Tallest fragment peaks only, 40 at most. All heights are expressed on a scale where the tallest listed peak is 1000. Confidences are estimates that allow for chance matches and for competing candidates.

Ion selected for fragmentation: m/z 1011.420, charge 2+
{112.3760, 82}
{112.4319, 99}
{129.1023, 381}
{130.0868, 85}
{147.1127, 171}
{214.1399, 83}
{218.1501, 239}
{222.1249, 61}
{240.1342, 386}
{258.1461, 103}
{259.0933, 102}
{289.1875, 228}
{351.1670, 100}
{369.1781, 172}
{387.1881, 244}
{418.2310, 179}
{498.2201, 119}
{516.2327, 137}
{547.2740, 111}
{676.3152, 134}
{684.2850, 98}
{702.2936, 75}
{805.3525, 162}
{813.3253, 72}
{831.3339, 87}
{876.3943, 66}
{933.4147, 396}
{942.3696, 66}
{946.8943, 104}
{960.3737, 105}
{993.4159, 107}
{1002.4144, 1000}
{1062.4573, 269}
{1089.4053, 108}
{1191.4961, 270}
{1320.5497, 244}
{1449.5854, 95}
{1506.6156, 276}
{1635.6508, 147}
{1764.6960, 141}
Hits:
  EKEEGEEEEGAEEEEAAK [0.99]
Modifications: none
Monoisotopic mass: 2020.8233 Da
Cleavages seen: 17 of 17
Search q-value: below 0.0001
From protein: Neurofilament light polypeptide (Nefl, P08551)
Position in protein: 483-500
Taxon: Mus musculus
Order taken from the database: none
Marked peaks: 147.11 = y1 | 218.15 = y2 | 289.19 = y3 | 418.23 = y4 | 547.27 = y5 | 676.32 = y6 | 805.35 = y7 | 876.39 = y8 | 933.41 = y9 | 1062.46 = y10 | 1191.50 = y11 | 1320.55 = y12 | 1449.59 = y13 | 1506.62 = y14 | 1635.65 = y15 | 1764.70 = y16 | 946.89 = y17²⁺ | 258.15 = b2 | 387.19 = b3 | 516.23 = b4 | 702.29 = b6 | 831.33 = b7 | 960.37 = b8 | 1089.41 = b9 | 129.10 = y1-H2O | 130.09 = y1-NH3 | 240.13 = b2-H2O | 369.18 = b3-H2O | 498.22 = b4-H2O | 684.29 = b6-H2O | 813.33 = b7-H2O | 942.37 = b8-H2O | 1002.41 = precursor-H2O²⁺ | 259.09 = int EE

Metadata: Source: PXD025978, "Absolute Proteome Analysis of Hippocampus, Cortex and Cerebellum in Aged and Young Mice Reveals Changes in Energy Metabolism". The origin of the sample is Mus musculus. The sample: strain: C57BL/10J; extract: SDS lysate, MED FASP LysC and trypsin digest. Protein digestion was performed with trypsin. Mass spectrometer Q Exactive HF, fragmentation HCD.